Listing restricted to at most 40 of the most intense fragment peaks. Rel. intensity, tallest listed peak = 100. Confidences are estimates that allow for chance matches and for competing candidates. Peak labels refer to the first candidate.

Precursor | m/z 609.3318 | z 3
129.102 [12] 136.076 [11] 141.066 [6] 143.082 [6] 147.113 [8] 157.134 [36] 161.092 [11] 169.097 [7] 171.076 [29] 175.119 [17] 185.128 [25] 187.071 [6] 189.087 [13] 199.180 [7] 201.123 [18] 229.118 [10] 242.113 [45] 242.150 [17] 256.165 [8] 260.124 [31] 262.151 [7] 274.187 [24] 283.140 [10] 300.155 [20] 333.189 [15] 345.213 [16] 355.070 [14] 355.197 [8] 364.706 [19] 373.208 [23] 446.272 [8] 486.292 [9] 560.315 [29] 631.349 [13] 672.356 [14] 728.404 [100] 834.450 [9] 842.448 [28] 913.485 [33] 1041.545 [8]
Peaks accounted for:
175.119	y1
262.151	y2
333.189	y3
446.272	y4
560.315	y5
631.349	y6
728.404	y7
364.706	y7^2
842.448	y8
1041.545	y10
189.087	b2
260.124	b3
373.208	b4
486.292	b5
672.356	b7
171.076	b2-H2O
242.113	b3-H2O
355.197	b4-H2O
161.092	a2
345.213	a4
157.134	internal-AI-CO
169.097	internal-PA
185.128	internal-AI
187.071	internal-AD
201.123	internal-DL-CO
229.118	internal-DL
242.150	internal-LQ
283.140	internal-ANP
300.155	internal-IAD
Call: TSAIIADLQANPANIASR (99%)
Formula: C77H132N24O27; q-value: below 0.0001; Protein's organism: Aliivibrio salmonicida; Measured neutral mass: 1824.974 Da

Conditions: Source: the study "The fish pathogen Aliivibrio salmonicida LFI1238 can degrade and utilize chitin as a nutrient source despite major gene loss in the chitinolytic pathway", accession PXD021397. Sample organism: Aliivibrio salmonicida LFI1238. Experimental condition: strain: LFI1238; medium: minimal medium with 1% beta-chitin as sole carbon source; time: mid-exponential phase. The protease used was trypsin. The instrument in this experiment was Q Exactive; ions were fragmented by HCD.